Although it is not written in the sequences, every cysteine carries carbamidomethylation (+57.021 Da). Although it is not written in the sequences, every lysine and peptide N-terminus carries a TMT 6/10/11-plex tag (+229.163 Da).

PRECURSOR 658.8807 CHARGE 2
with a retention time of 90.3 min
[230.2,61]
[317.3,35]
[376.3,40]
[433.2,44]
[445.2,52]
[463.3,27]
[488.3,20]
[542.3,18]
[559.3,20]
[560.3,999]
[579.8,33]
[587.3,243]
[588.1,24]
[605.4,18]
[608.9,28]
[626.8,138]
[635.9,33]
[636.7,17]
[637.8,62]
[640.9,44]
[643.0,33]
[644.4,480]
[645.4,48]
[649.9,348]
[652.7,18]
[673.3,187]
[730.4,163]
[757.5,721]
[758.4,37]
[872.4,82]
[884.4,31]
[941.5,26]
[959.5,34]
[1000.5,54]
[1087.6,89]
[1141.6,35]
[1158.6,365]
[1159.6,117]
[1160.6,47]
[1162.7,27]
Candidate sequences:
1. SQDIGPGGK - 99%
Elemental formula: C51[13C]8H99N13[15N]2O18; Calculated mass: 1315.7502 Da; Error: -2.5 ppm; Intensity explained: 73%; Source protein: Myeloid-derived growth factor (Mydgf, A0A8I5ZTQ0); Location: 45-53; Specificity: one end was not made by the enzyme; Residues whose order the peaks leave open: P6-G7
Labelled peaks:
[230.2,61] (n/a)
[317.3,35] (b1)
[376.3,40] (y1)
[433.2,44] (y2)
[445.2,52] (b2)
[463.3,27] (n/a)
[488.3,20] (n/a)
[542.3,18] (b3-H2O)
[559.3,20] (n/a)
[560.3,999] (b3)
[579.8,33] (n/a)
[587.3,243] (y4)
[588.1,24] (y4 M+1)
[605.4,18] (n/a)
[608.9,28] (n/a)
[626.8,138] (n/a)
[635.9,33] (n/a)
[636.7,17] (n/a)
[637.8,62] (n/a)
[640.9,44] (n/a)
[643.0,33] (n/a)
[644.4,480] (y5)
[645.4,48] (n/a)
[649.9,348] (p-H2O++)
[652.7,18] (n/a)
[673.3,187] (b4)
[730.4,163] (b5)
[757.5,721] (y6)
[758.4,37] (y6 M+1)
[872.4,82] (y7)
[884.4,31] (b7)
[941.5,26] (b8)
[959.5,34] (n/a)
[1000.5,54] (y8)
[1087.6,89] (n/a)
[1141.6,35] (n/a)
[1158.6,365] (n/a)
[1159.6,117] (n/a)
[1160.6,47] (n/a)
[1162.7,27] (n/a)

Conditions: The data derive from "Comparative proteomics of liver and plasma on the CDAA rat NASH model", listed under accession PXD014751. The sample comes from Rattus norvegicus. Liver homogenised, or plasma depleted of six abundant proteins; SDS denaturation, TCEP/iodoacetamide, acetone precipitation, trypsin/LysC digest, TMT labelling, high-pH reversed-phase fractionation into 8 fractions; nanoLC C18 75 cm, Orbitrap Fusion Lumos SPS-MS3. Recorded for this sample: strain: Han Wistar (RjHan:WI); time: 12 weeks on diet; diet: CDAA and CSAA animals mixed in one TMT plex. Proteins were subjected to digestion with trypsin. MS instrument: Orbitrap Fusion Lumos | fragmentation: CID. Fragment m/z values are accurate only to about 0.5.